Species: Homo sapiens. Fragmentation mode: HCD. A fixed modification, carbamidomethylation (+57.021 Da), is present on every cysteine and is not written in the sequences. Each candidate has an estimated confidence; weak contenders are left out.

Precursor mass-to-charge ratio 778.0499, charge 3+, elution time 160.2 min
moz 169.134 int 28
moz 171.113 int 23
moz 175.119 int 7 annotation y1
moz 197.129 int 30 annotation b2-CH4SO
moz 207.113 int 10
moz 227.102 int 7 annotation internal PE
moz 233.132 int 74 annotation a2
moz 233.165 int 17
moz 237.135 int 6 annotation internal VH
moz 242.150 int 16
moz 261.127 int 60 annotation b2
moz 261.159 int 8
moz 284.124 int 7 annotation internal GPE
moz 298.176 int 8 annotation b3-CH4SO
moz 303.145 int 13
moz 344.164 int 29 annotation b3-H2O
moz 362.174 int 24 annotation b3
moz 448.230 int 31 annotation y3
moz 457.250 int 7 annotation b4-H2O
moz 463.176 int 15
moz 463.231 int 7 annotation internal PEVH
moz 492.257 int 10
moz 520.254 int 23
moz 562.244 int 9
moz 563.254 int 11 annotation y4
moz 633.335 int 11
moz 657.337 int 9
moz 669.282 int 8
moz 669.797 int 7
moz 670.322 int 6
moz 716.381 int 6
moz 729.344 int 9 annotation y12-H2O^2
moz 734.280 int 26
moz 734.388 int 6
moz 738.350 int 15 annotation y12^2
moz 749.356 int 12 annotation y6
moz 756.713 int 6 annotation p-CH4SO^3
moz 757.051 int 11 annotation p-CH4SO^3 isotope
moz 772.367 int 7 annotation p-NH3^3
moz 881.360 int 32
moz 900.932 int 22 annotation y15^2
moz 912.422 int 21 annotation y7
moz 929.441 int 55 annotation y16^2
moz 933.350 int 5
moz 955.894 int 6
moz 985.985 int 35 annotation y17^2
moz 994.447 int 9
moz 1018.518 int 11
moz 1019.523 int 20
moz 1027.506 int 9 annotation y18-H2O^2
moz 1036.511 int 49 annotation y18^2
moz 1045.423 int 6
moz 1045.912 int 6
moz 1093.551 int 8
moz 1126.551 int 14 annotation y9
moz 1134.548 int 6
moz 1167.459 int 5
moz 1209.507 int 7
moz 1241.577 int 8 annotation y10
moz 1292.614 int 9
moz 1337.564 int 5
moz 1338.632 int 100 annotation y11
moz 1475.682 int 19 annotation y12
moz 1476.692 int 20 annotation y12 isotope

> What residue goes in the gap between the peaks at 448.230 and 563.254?
The residue matching the gap of 115.024 is aspartate (D), residue mass 115.027.

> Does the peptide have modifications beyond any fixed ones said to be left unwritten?
Yes, this peptide carries oxidation on M1.

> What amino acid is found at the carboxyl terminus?
The residue is arginine (R).

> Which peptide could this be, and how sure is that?
M[Oxidation]LTLGPEVHPDTIYSVDWSR
Probability correct: 99%
Probable second peptide in the scan: GLAYCETHYNQLFGDVCFH (3+, m/z 777.67): 171.113 (b2); 242.150 (b3); 303.145 (y2); 463.176 (y3); 562.244 (y4); 881.360 (y7); 994.447 (y8); 1209.507 (b10); 1337.564 (b11)